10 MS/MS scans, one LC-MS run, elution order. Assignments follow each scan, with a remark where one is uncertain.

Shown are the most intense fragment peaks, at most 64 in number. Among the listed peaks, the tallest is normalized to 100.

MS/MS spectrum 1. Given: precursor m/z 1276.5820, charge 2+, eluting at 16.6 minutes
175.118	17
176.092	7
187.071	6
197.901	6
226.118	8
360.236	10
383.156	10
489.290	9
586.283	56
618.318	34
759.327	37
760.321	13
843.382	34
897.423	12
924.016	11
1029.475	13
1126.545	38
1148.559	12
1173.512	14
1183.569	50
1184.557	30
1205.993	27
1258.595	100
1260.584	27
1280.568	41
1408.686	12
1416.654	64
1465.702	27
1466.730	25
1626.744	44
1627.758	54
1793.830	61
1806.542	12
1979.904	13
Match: GESGNKGEP(ox)GSAGPQGPP(ox)GPSGEEGKR, probability 0.35
Assigned peaks:
* 175.12 = y1
* 360.24 = y3
* 618.32 = y5
* 1126.55 = y11
* 1183.57 = y12
* 1408.69 = y14
* 1465.70 = y15
* 1793.83 = y19
* 897.42 = y19(2+)
* 1979.90 = y21
* 187.07 = b2
* 759.33 = b8
* 226.12 = internal-AGP

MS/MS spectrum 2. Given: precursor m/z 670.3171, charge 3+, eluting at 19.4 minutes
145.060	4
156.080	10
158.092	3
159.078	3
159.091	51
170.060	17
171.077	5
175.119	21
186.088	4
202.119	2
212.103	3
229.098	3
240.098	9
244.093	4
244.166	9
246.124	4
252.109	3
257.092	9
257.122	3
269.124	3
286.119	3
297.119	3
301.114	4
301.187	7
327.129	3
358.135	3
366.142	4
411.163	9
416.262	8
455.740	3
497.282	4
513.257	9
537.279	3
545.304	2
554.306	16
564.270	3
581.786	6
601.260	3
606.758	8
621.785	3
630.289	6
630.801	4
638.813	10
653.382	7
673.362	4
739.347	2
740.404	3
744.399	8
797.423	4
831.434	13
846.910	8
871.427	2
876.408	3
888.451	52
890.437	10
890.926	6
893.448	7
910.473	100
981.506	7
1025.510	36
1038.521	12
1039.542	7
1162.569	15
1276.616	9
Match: WSGSASRNHHGSAQEQLR with an M+1 precursor, probability 0.45; else WSGSASRN(deam)HHGSAQEQLR, probability 0.40
From protein: Filaggrin (FLG, P20930); Protein's organism: Homo sapiens
Assigned peaks for the leading candidate:
* 175.12 = y1
* 416.26 = y3
* 545.30 = y4
* 673.36 = y5
* 744.40 = y6
* 831.43 = y7
* 888.45 = y8
* 1025.51 = y9
* 513.26 = y9(2+)
* 1162.57 = y10
* 581.79 = y10(2+)
* 1276.62 = y11
* 638.81 = y11(2+)
* 158.09 = y1-NH3
* 871.43 = y8-NH3
* 246.12 = a2
* 145.06 = internal-SG
* 159.08 = internal-SA
* 252.11 = internal-NH
* 159.09 = W immonium

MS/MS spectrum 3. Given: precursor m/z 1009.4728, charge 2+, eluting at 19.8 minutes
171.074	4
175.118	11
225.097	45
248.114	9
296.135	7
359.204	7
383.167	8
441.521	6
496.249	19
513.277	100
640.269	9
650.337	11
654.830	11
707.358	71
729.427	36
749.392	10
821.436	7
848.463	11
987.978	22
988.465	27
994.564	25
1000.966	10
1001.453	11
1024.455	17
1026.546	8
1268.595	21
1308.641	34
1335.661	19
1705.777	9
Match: HSASQEGQ(deam)DTIRGHPGPSR, probability 0.80; else HSASQ(deam)EGQDTIRGHPGPSR, probability 0.10
From protein: Filaggrin (FLG, P20930); Protein's organism: Homo sapiens
Assigned peaks for the leading candidate:
* 175.12 = y1
* 359.20 = y3
* 513.28 = y5
* 650.34 = y6
* 707.36 = y7
* 225.10 = b2
* 296.14 = b3
* 383.17 = b4
* 640.27 = b6
* 496.25 = y5-NH3
* 1705.78 = y16-NH3
* 1000.97 = parent-NH3(2+)

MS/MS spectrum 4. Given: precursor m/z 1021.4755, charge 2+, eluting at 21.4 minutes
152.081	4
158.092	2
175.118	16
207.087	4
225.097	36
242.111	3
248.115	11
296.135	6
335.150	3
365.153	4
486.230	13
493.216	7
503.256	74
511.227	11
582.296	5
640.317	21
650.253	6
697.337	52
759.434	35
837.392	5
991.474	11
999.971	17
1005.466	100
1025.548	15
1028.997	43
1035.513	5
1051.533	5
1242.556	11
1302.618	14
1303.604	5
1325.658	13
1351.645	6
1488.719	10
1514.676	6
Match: HSASQYGQ(deam)DTIRGHPGSSR, probability 0.90
Chemical formula: C83H128N30O31; From protein: Filaggrin (FLG, P20930); Protein's organism: Homo sapiens; Residues the ladder does not order: H1-S2, S4-Q5, Y6-R12, P15-S18
Assigned peaks:
* 175.12 = y1
* 503.26 = y5
* 640.32 = y6
* 697.34 = y7
* 225.10 = b2
* 296.14 = b3
* 511.23 = b5
* 158.09 = y1-NH3
* 486.23 = y5-NH3
* 1351.65 = y13-NH3
* 1514.68 = y14-NH3
* 207.09 = b2-H2O
* 365.15 = b4-H2O
* 493.22 = b5-H2O
* 242.11 = internal-PGS

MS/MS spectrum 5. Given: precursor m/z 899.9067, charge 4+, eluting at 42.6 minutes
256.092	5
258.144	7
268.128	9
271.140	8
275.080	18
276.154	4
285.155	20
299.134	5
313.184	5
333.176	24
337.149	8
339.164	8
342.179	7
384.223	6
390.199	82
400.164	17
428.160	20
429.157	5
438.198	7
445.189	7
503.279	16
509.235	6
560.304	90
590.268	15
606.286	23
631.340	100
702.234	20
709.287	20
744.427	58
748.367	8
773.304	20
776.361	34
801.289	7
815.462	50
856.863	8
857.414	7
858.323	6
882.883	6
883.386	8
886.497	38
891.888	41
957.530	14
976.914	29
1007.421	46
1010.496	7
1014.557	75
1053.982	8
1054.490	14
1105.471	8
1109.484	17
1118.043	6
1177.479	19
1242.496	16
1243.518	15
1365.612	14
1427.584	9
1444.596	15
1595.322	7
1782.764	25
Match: GSEGSPGHP(ox)GQP(ox)GPP(ox)GP(ox)PGAP(ox)GPC(cam)C(cam)GGVGAAAIAGIGGEK, probability 0.15; else GSEGSPGHP(ox)GQP(ox)GP(ox)PGPP(ox)GAP(ox)GPC(cam)C(cam)GGVGAAAIAGIGGEK, probability 0.15
Assigned peaks for the leading candidate:
* 276.15 = y2
* 333.18 = y3
* 390.20 = y4
* 503.28 = y5
* 560.30 = y6
* 631.34 = y7
* 744.43 = y8
* 815.46 = y9
* 886.50 = y10
* 957.53 = y11
* 1014.56 = y12
* 709.29 = b8
* 1007.42 = b11
* 1177.48 = b13
* 1444.60 = b16
* 1782.76 = b20
* 891.89 = b20(2+)
* 976.91 = b22(2+)
* 1105.47 = b24(2+)
* 1242.50 = b27(2+)
* 258.14 = y2-H2O
* 256.09 = b3-H2O
* 1427.58 = b16-NH3
* 882.88 = b20-H2O(2+)
* 268.13 = internal-P(ox)GP
* 271.14 = internal-GGVG
* 275.08 = internal-C(cam)GG
* 285.16 = internal-GVGA
* 299.13 = internal-P(ox)GQ
* 313.18 = internal-AIAG
* 339.16 = internal-P(ox)PGA
* 428.16 = internal-P(ox)GPC(cam)
* 438.20 = internal-P(ox)GPP(ox)G
* 509.24 = internal-P(ox)GP(ox)PGA
* 590.27 = internal-PGHP(ox)GQ
* 883.39 = b20-H2O(2+) 13C

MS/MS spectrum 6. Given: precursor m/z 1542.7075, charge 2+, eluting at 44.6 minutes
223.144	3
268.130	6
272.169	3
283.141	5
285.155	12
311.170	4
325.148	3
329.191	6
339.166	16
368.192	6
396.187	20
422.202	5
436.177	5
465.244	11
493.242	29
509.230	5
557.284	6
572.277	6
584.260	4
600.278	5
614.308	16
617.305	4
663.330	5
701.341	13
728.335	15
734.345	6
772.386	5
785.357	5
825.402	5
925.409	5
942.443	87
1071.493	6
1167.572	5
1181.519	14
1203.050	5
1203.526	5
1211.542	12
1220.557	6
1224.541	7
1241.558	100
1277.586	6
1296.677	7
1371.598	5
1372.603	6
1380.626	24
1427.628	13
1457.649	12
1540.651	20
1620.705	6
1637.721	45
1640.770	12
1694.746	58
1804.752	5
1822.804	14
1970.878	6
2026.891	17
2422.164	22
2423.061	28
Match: GLP(ox)GPPGAP(ox)GPQGFQGPP(ox)GEP(ox)GEP(ox)GASGPMGPR, probability 0.50; else GLPGP(ox)PGAP(ox)GPQGFQGPP(ox)GEP(ox)GEP(ox)GASGPMGPR, probability 0.10; else GLP(ox)GPP(ox)GAPGPQGFQGPP(ox)GEP(ox)GEP(ox)GASGPMGPR, probability 0.10
Assigned peaks for the leading candidate:
* 272.17 = y2
* 329.19 = y3
* 557.28 = y5
* 614.31 = y6
* 701.34 = y7
* 772.39 = y8
* 942.44 = y10
* 1071.49 = y11
* 1241.56 = y13
* 1427.63 = y15
* 1540.65 = y16
* 1637.72 = y17
* 1694.75 = y18
* 1822.80 = y19
* 2026.89 = y21
* 1211.54 = y25(2+)
* 1372.60 = y29(2+)
* 1457.65 = y31(2+)
* 925.41 = y10-NH3
* 1224.54 = y13-NH3
* 1620.71 = y17-NH3
* 1203.05 = y25-NH3(2+)
* 1640.77 = b18-NH3
* 268.13 = internal-P(ox)GP
* 283.14 = internal-GPQ
* 325.15 = internal-GPP(ox)G
* 339.17 = internal-PGAP(ox)
* 396.19 = internal-P(ox)GPQ
* 422.20 = internal-P(ox)GPPG
* 493.24 = internal-P(ox)GPPGA
* 600.28 = internal-P(ox)GPQGF

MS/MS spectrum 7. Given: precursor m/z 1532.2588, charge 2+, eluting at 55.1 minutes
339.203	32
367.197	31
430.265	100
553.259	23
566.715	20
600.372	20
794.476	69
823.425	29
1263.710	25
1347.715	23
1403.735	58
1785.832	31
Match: GIP(ox)GPVGEQGLP(ox)GSP(ox)GPDGPPGPM(ox)GPPGLP(ox)GLK, probability 0.20; else GIP(ox)GP(ox)VGEQGLP(ox)GSPGPDGPP(ox)GPMGPPGLP(ox)GLK, probability 0.10
Assigned peaks for the leading candidate:
* 430.27 = y4
* 600.37 = y6
* 794.48 = y8
* 1403.74 = y15
* 367.20 = internal-P(ox)GPV
* 553.26 = internal-P(ox)GPVGE

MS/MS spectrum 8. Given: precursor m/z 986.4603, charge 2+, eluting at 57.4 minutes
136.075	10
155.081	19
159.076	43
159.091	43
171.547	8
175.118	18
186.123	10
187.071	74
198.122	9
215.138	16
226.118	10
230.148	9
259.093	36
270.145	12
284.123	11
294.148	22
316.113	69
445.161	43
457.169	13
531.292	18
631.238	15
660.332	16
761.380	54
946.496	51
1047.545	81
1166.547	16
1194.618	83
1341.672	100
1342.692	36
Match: DAEEWFFTK(cam)TEELNR, probability 0.90
Chemical formula: C88H126N22O30; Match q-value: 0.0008; From protein: Keratin, type I cytoskeletal 14 (KRT14, P02533); Protein's organism: Homo sapiens; Residues the ladder does not order: D1-A2, E12-N14
Assigned peaks:
* 175.12 = y1
* 531.29 = y4
* 660.33 = y5
* 761.38 = y6
* 946.50 = y7
* 1047.55 = y8
* 1194.62 = y9
* 1341.67 = y10
* 187.07 = b2
* 316.11 = b3
* 445.16 = b4
* 631.24 = b5
* 159.08 = a2
* 259.09 = internal-EE
* 159.09 = W immonium

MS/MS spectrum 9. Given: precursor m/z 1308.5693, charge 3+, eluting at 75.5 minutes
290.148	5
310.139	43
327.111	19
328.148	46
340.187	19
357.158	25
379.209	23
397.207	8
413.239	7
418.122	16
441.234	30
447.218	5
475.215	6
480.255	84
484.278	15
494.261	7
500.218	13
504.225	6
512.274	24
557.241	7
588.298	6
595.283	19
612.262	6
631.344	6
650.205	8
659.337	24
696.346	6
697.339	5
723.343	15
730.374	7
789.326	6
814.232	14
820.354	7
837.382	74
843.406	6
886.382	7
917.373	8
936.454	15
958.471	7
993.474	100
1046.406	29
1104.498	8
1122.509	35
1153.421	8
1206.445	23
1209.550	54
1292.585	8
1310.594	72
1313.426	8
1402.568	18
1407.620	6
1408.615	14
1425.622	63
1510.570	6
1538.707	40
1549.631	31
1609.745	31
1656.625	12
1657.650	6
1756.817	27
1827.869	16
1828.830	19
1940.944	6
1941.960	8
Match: C(cam)P(ox)C(cam)C(cam)YGPLEC(cam)PVFPTELAFALDTSEGVNQDTFGR, probability 0.35; else C(cam)PC(cam)C(cam)YGP(ox)LEC(cam)PVFPTELAFALDTSEGVNQDTFGR, probability 0.15
Assigned peaks for the leading candidate:
* 379.21 = y3
* 480.26 = y4
* 595.28 = y5
* 723.34 = y6
* 837.38 = y7
* 936.45 = y8
* 993.47 = y9
* 1122.51 = y10
* 1209.55 = y11
* 1310.59 = y12
* 1425.62 = y13
* 1538.71 = y14
* 1609.75 = y15
* 1756.82 = y16
* 1827.87 = y17
* 1940.94 = y18
* 814.23 = b6
* 1153.42 = b9
* 1313.43 = b10
* 1656.63 = b13
* 820.35 = y7-NH3
* 1104.50 = y10-H2O
* 1292.59 = y12-H2O
* 1407.62 = y13-H2O
* 290.15 = internal-AFA
* 310.14 = internal-PTE-H2O
* 328.15 = internal-PTE
* 340.19 = internal-PLE
* 357.16 = internal-C(cam)PV
* 397.21 = internal-GPLE
* 441.23 = internal-PTEL
* 500.22 = internal-PLEC(cam)
* 504.23 = internal-C(cam)PVF
* 512.27 = internal-PTELA
* 659.34 = internal-PTELAF
* 1941.96 = y18 13C

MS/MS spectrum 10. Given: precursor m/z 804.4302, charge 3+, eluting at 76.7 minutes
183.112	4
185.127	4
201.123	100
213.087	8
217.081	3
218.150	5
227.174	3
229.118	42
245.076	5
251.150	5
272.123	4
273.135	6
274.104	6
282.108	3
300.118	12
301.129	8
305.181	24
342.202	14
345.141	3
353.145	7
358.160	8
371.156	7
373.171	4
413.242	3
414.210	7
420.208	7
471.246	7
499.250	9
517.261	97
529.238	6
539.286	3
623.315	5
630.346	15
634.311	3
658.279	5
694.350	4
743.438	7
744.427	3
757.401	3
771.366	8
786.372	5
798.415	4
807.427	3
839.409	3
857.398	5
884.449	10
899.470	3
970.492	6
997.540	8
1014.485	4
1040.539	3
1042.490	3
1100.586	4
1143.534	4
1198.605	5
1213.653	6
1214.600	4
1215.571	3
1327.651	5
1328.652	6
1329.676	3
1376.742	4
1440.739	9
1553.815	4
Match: DILATN(deam)GVIHYIDELLIPDSAK, probability 0.90
Chemical formula: C109H175N25O36; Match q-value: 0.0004; From protein: Transforming growth factor-beta-induced protein ig-h3 (TGFBI, Q15582); Protein's organism: Homo sapiens; Residues the ladder does not order: D1-I2, T5-I9, D13-L15, A21-K22
Assigned peaks:
* 218.15 = y2
* 305.18 = y3
* 420.21 = y4
* 517.26 = y5
* 630.35 = y6
* 743.44 = y7
* 1100.59 = y10
* 1213.65 = y11
* 1376.74 = y12
* 757.40 = y13(2+)
* 229.12 = b2
* 342.20 = b3
* 413.24 = b4
* 1198.61 = b11
* 499.25 = y5-H2O
* 201.12 = a2
* 798.42 = parent-H2O(3+)
* 185.13 = internal-LA
* 213.09 = internal-PD
* 217.08 = internal-TN(deam)
* 227.17 = internal-IL
* 245.08 = internal-DE
* 251.15 = internal-IH
* 272.12 = internal-N(deam)GV
* 273.14 = internal-HY-CO
* 274.10 = internal-TN(deam)G
* 282.11 = internal-PDS-H2O
* 300.12 = internal-PDS
* 301.13 = internal-HY
* 345.14 = internal-ATN(deam)G
* 358.16 = internal-IDE
* 371.16 = internal-PDSA
* 373.17 = internal-TN(deam)GV
* 414.21 = internal-IHY
* 471.25 = internal-IDEL
* 529.24 = internal-HYID

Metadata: The sample is from Homo sapiens. Conditions of this sample: material: skin, forearm (sun-exposed). The protease used was trypsin. The mass spectrometer used for acquisition was LTQ Orbitrap Velos.